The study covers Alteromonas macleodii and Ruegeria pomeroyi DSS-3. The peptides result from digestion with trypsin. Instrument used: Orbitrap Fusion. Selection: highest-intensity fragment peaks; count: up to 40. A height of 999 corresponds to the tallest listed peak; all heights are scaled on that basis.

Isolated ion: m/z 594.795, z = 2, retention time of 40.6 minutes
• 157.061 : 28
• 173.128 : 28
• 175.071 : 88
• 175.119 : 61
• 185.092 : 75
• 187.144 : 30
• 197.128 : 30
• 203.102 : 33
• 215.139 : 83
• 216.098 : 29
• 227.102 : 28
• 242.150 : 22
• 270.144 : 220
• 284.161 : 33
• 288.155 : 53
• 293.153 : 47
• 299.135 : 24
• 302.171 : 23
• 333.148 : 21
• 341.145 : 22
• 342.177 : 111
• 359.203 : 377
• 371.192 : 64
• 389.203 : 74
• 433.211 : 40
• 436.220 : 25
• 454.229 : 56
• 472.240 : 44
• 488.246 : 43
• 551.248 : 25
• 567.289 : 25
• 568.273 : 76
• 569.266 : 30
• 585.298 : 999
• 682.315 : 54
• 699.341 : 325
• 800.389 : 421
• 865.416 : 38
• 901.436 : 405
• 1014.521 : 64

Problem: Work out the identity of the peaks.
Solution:
175.119,y1+ +R
359.203,y3+ +PS
488.246,y4+ +E
585.298,y5+ +P
293.153,y5++
699.341,y6+ +N
800.389,y7+ +T
901.436,y8+ +T
1014.521,y9+ +L
175.071,b2+ +SS
288.155,b3+ +L
389.203,b4+ +T
342.177,y3-NH3+
567.289,y5-H2O+
568.273,y5-NH3+
682.315,y6-NH3+
157.061,b2-H2O+
270.144,b3-H2O+
371.192,b4-H2O+
472.240,b5-H2O+
185.092,int(PS)
187.144,int(LT-CO)
197.128,int(LT-H2O)
203.102,int(TT)
215.139,int(LT)
216.098,int(TN)
227.102,int(PE)
284.161,int(SLT-H2O)
302.171,int(SLT)
341.145,int(NPE)

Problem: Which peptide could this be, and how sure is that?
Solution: SSLTTNPEPSR (prob. 99%)

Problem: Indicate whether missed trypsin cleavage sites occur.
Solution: No missed cleavages.

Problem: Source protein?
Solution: Oligopeptide/dipeptide ABC transporter, permease protein (SPO3776, Q5LLY9, Ruegeria pomeroyi), residues 2 to 12.

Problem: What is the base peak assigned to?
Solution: The peak at m/z 585.298 belongs to y5+, i.e. the last 5 residues (PEPSR), charge 1+.